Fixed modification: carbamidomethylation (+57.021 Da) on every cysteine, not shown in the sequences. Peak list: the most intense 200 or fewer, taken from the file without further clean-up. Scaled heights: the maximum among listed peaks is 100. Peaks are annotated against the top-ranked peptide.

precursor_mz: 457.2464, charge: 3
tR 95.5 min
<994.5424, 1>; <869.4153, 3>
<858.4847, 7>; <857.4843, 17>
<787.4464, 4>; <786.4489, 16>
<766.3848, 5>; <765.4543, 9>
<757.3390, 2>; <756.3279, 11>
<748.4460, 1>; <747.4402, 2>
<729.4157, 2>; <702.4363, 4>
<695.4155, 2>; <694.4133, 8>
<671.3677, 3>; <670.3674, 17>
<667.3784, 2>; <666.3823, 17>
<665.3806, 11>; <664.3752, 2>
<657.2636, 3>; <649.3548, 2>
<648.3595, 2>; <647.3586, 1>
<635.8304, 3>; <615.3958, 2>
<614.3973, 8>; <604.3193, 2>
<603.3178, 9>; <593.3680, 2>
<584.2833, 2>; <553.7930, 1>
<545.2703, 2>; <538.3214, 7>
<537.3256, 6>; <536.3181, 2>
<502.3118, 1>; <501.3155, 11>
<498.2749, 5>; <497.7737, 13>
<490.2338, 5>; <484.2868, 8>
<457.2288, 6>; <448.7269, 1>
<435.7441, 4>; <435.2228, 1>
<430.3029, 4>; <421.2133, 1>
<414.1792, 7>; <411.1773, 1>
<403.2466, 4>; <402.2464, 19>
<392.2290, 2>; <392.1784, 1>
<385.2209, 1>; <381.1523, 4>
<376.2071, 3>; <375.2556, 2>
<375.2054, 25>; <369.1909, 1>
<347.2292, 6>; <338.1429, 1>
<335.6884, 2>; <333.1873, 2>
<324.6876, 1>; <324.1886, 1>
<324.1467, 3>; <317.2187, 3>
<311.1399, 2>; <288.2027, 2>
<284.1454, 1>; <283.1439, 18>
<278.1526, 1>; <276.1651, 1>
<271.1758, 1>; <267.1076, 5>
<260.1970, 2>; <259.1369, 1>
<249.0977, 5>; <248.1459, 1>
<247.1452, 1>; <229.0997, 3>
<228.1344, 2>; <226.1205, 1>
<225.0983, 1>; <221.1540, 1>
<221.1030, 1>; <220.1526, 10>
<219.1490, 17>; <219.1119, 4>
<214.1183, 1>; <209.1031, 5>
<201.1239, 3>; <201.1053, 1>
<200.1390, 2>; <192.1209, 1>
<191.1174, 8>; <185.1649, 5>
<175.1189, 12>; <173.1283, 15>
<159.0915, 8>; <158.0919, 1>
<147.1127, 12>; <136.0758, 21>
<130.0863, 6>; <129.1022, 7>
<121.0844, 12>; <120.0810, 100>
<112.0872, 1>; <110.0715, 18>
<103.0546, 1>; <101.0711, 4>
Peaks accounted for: y1 +R (175.1189); y2 +I (288.2027); y3 +N (402.2464); y4 +V (501.3155); y5 +L (614.3973); y7 +GD (786.4489); y8 +A (857.4843); y9 +H (994.5424); y9²⁺ (497.7737); y11²⁺ +FE (635.8304); b2 +VF (247.1452); b5 +EHA (584.2833); b7 +GD (756.3279); b8 +L (869.4153); y1-NH3 (158.0919); y2-NH3 (271.1758); y3-NH3 (385.2209); y4-NH3 (484.2868); a2 (219.1490); NI-CO internal (200.1390); HA internal (209.1031); VN internal (214.1183); NI internal (228.1344); EH-H2O internal (249.0977); EH internal (267.1076); EHA internal (338.1429); HAGD internal (381.1523); FEH internal (414.1792); immonium H (110.0715); immonium R-NH3 (112.0872); immonium F (120.0810); immonium F M+1 (121.0844); y3 M+1 (403.2466); y9²⁺ M+1 (498.2749); y5 M+1 (615.3958); y7 M+1 (787.4464); y8 M+1 (858.4847)
Best hit: VFEHAGDLVNIR
Probability correct: 0.99
Chemical formula: C61H96N18O18
Monoisotopic mass: 1368.7150 Da
Precursor mass error: +1.7 ppm
Bond coverage: 10 of 11
From protein: AP-4 complex subunit epsilon (SHCRBa_103_C06_R_40, A0A059Q138)
Order taken from the database: G6-D7
Another precursor seems to contribute: FYIDPMK, charge 2, m/z 457.23; its peaks: y1 (147.1127); y2 (278.1526); b2 (311.1399); y3 (375.2054); y4 (490.2338); y5 (603.3178); y6 (766.3848)

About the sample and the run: The sample was digested using trypsin. Data acquired on Q Exactive.